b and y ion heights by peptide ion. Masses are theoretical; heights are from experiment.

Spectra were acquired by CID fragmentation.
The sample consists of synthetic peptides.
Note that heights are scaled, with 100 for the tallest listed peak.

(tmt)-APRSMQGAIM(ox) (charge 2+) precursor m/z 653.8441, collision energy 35
	301.207 [7] b1
	514.779 [36] b8++
	571.321 [100] b9++
	1006.481 [14] y9
	1028.551 [14] b8
	1141.635 [14] b9

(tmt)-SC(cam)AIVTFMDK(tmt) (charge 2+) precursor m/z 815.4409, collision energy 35
	317.202 [8] b1
	376.276 [100] y1
	477.233 [23] b2
	491.303 [17] y2
	548.270 [49] b3
	577.328 [2] y8++
	622.343 [27] y3
	661.354 [82] b4
	760.422 [71] b5
	769.412 [42] y4
	861.470 [27] b6
	870.459 [72] y5
	969.528 [66] y6
	1008.539 [12] b7
	1082.612 [24] y7
	1139.579 [13] b8
	1153.649 [13] y8
	1254.606 [89] b9
	1313.679 [13] y9

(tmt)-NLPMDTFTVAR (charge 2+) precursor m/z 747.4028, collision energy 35
	246.156 [1] y2
	344.213 [39] b1
	345.224 [7] y3
	446.272 [2] y4
	457.297 [37] b2
	519.258 [1] y9++
	554.350 [2] b3
	575.800 [2] y10++
	593.341 [3] y5
	685.390 [7] b4
	694.388 [100] y6
	800.417 [73] b5
	809.415 [3] y7
	901.465 [6] b6
	940.456 [4] y8
	1037.508 [84] y9
	1048.533 [4] b7
	1149.581 [3] b8
	1150.593 [17] y10
	1248.650 [4] b9
	1319.687 [8] b10

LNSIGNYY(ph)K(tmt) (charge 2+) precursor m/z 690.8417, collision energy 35
	228.134 [3] b2
	315.166 [9] b3
	376.276 [51] y1
	428.250 [4] b4
	448.709 [5] y4++
	477.220 [10] y5++
	485.272 [3] b5
	533.762 [19] y6++
	577.278 [41] y7++
	599.315 [6] b6
	619.305 [73] y2
	634.300 [13] y8++
	762.378 [5] b7
	782.369 [33] y3
	896.412 [35] y4
	953.433 [100] y5
	1005.408 [5] b8
	1066.517 [8] y6
	1153.549 [4] y7

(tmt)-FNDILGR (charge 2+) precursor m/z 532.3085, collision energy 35
	175.119 [4] y1
	232.140 [1] y2
	345.224 [2] y3
	377.239 [4] b1
	458.309 [100] y4
	491.282 [4] b2
	573.336 [4] y5
	606.308 [100] b3
	687.378 [6] y6
	719.393 [17] b4
	832.477 [15] b5
	889.498 [10] b6

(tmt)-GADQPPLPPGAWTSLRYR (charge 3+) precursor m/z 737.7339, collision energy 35
	287.192 [4] b1
	338.182 [2] y2
	358.229 [7] b2
	473.256 [97] b3
	491.267 [4] y7++
	494.283 [2] y3
	526.785 [2] y8++
	555.296 [3] y9++
	601.314 [80] b4
	603.823 [11] y10++
	607.367 [4] y4
	652.349 [100] y11++
	694.399 [7] y5
	698.367 [10] b5
	757.417 [10] y13++
	795.447 [9] y6
	805.944 [44] y14++
	869.973 [94] y15++
	908.504 [46] b7
	927.487 [6] y16++
	937.510 [8] b16++
	963.005 [6] y17++
	981.526 [4] y7
	1005.557 [5] b8
	1019.041 [10] b17++
	1052.564 [2] y8
	1109.585 [2] y9
	1206.638 [9] y10
	1303.691 [10] y11